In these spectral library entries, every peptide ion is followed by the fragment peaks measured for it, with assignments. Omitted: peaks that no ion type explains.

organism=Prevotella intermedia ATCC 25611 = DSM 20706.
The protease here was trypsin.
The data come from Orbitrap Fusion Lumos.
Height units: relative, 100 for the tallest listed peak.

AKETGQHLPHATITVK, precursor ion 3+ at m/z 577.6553
1) 110.07 10% (immonium H)
2) 129.10 100% (y1-H2O)
3) 130.09 11% (y1-NH3)
4) 147.11 22% (y1)
5) 183.11 5% (b2-NH3)
6) 200.14 25% (b2)
7) 201.12 4% (TV internal)
8) 235.12 6% (PH internal)
9) 246.18 7% (y2)
10) 251.15 5% (HL internal)
11) 329.18 11% (b3)
12) 347.23 8% (y3)
13) 376.69 15% (b7++)
14) 385.23 9% (y7++)
15) 424.75 4% (y8-H2O++)
16) 433.23 7% (b8++)
17) 433.76 28% (y8++)
18) 490.30 4% (y9++)
19) 520.29 4% (PHATI internal)
20) 550.29 4% (b10++)
21) 553.98 13% (y15+++)
22) 558.83 5% (y10++)
23) 561.36 7% (y5)
24) 571.65 7% (parent-H2O+++)
25) 615.31 5% (b6)
26) 632.40 14% (y6)
27) 636.33 5% (b12++)
28) 651.37 14% (y12++)
29) 701.89 23% (y13++)
30) 734.39 14% (b14-H2O++)
31) 743.39 7% (b14++)
32) 752.37 16% (b7)
33) 757.41 26% (y14-H2O++)
34) 766.42 42% (y14++)
35) 769.46 8% (y7)
36) 865.45 13% (b8)
37) 866.51 73% (y8)
38) 979.60 9% (y9)
Confidence: 0.99

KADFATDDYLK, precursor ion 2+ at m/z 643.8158
1) 101.11 6% (a1)
2) 129.10 100% (y1-H2O)
3) 130.09 17% (y1-NH3)
4) 136.08 20% (immonium Y)
5) 147.11 32% (y1)
6) 182.13 4% (b2-H2O)
7) 200.14 8% (b2)
8) 260.20 16% (y2)
9) 297.15 5% (b3-H2O)
10) 298.14 4% (b3-NH3)
11) 315.17 13% (b3)
12) 332.11 5% (TDD internal)
13) 334.14 4% (ADF internal)
14) 423.26 17% (y3)
15) 462.23 5% (b4)
16) 505.28 4% (a5)
17) 533.27 6% (b5)
18) 538.29 14% (y4)
19) 635.30 12% (parent-NH3++)
20) 653.31 5% (y5)
21) 749.34 6% (b7)
22) 754.36 15% (y6)
23) 825.40 21% (y7)
24) 847.35 4% (b8-NH3)
25) 864.37 27% (b8)
26) 972.47 17% (y8)
27) 1027.44 19% (b9)
28) 1087.49 29% (y9)
29) 1140.52 9% (b10)
30) 1158.53 32% (y10)
Confidence: 0.99

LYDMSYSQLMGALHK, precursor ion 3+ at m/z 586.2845
1) 101.07 4% (immonium Q)
2) 104.05 8% (immonium M)
3) 110.07 5% (immonium H)
4) 130.09 4% (y1-NH3)
5) 136.08 100% (immonium Y)
6) 147.11 8% (y1)
7) 216.10 6% (SQ internal)
8) 219.08 23% (MS internal)
9) 223.11 12% (SY-CO internal)
10) 242.15 3% (QL internal)
11) 247.07 18% (DM internal)
12) 249.16 91% (a2)
13) 251.10 14% (SY internal)
14) 251.15 4% (LH internal)
15) 266.16 10% (y2-H2O)
16) 277.15 17% (b2)
17) 279.10 14% (YD internal)
18) 284.17 28% (y2)
19) 316.10 18% (DMS-H2O internal)
20) 329.18 5% (SQL internal)
21) 334.11 19% (DMS internal)
22) 338.13 3% (SYS internal)
23) 379.16 3% (YSQ internal)
24) 379.21 6% (GALH internal)
25) 392.18 22% (b3)
26) 397.26 13% (y3)
27) 410.14 4% (YDM internal)
28) 468.29 6% (y4)
29) 469.17 3% (MSYS internal)
30) 492.77 7% (y9++)
31) 497.17 6% (YDMS internal)
32) 525.31 54% (y5)
33) 574.30 6% (y10++)
34) 608.81 4% (y11-H2O++)
35) 610.25 5% (b5)
36) 617.82 12% (y11++)
37) 656.36 65% (y6)
38) 683.34 9% (y12++)
39) 740.85 15% (y13++)
40) 769.44 43% (y7)
41) 822.38 6% (y14++)
42) 880.47 11% (y8-NH3)
43) 897.50 15% (y8)
44) 966.52 4% (y9-H2O)
45) 967.51 6% (y9-NH3)
46) 984.53 55% (y9)
47) 988.41 4% (b8)
48) 1130.57 3% (y10-NH3)
49) 1147.59 20% (y10)
50) 1217.61 4% (y11-NH3)
51) 1234.62 23% (y11)
Confidence: 0.99

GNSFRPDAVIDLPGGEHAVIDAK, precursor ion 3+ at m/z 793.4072
1) 110.07 3% (immonium H)
2) 129.10 9% (y1-H2O)
3) 130.09 3% (y1-NH3)
4) 147.11 8% (y1)
5) 172.07 3% (b2)
6) 200.14 3% (y2-H2O)
7) 201.12 4% (y2-NH3)
8) 218.15 30% (y2)
9) 229.12 7% (ID internal)
10) 328.19 3% (VID internal)
11) 333.18 6% (y3)
12) 341.15 4% (PGGE internal)
13) 423.20 3% (b8++)
14) 446.26 5% (y4)
15) 464.22 3% (b9-NH3++)
16) 472.73 7% (b9++)
17) 478.20 5% (PGGEH internal)
18) 498.76 3% (y10++)
19) 538.28 3% (y11-H2O++)
20) 545.33 4% (y5)
21) 547.29 44% (y11++)
22) 549.24 12% (PGGEHA internal)
23) 562.27 7% (b5)
24) 586.79 5% (b11++)
25) 603.83 5% (y12++)
26) 611.30 3% (PDAVID internal)
27) 616.37 7% (y6)
28) 753.42 8% (y7)
29) 774.35 12% (b7)
30) 828.37 2% (b8-NH3)
31) 845.39 22% (b8)
32) 881.93 5% (b17++)
33) 916.46 5% (a9)
34) 917.45 8% (b18++)
35) 927.43 3% (b9-NH3)
36) 939.49 5% (y9)
37) 944.46 41% (b9)
38) 966.98 4% (b19++)
39) 996.51 14% (y10)
40) 1057.54 5% (b10)
41) 1075.55 6% (y11-H2O)
42) 1081.04 8% (b21++)
43) 1093.56 65% (y11)
44) 1172.57 100% (b11)
45) 1206.64 3% (y12)
46) 1257.66 3% (a12)
47) 1285.65 25% (b12)
48) 1321.67 6% (y13)
49) 1625.79 4% (b16)
Confidence: 0.99

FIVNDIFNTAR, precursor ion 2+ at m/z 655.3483
1) 120.08 30% (immonium F)
2) 175.12 6% (y1)
3) 185.16 3% (IV-CO internal)
4) 186.12 2% (VN-CO internal)
5) 213.16 2% (IV internal)
6) 214.12 4% (VN internal)
7) 230.08 2% (ND internal)
8) 233.16 92% (a2)
9) 246.16 3% (y2)
10) 261.16 52% (b2)
11) 329.15 11% (VND internal)
12) 343.16 2% (NDI internal)
13) 347.20 3% (y3)
14) 360.23 4% (b3)
15) 442.23 3% (IVND internal)
16) 444.22 2% (y4-NH3)
17) 461.25 10% (y4)
18) 474.27 1% (b4)
19) 490.23 2% (NDIF internal)
20) 572.27 2% (b5-NH3)
21) 589.30 3% (b5)
22) 591.29 4% (y5-NH3)
23) 608.31 39% (y5)
24) 646.83 1% (parent-NH3++)
25) 721.40 33% (y6)
26) 819.40 1% (y7-NH3)
27) 836.43 28% (y7)
28) 932.46 1% (y8-H2O)
29) 933.44 6% (y8-NH3)
30) 950.47 70% (y8)
31) 1031.52 3% (y9-H2O)
32) 1032.51 9% (y9-NH3)
33) 1049.54 100% (y9)
34) 1162.62 4% (y10)
Confidence: 0.99

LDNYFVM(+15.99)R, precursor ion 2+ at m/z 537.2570
1) 86.10 100% (immonium L/I)
2) 87.06 13% (immonium N)
3) 88.04 4% (immonium D)
4) 120.08 16% (immonium F)
5) 136.08 21% (immonium Y)
6) 175.12 18% (y1)
7) 201.12 26% (a2)
8) 229.12 30% (b2)
9) 230.08 6% (DN internal)
10) 322.16 9% (y2)
11) 343.16 13% (b3)
12) 357.23 14% (y3-CH4SO)
13) 421.23 28% (y3)
14) 504.30 36% (y4-CH4SO)
15) 568.30 45% (y4)
16) 667.36 18% (y5-CH4SO)
17) 731.36 19% (y5)
18) 781.40 35% (y6-CH4SO)
19) 828.37 4% (y6-NH3)
20) 845.40 26% (y6)
21) 896.43 32% (y7-CH4SO)
22) 943.40 8% (y7-NH3)
23) 960.43 27% (y7)
Confidence: 0.99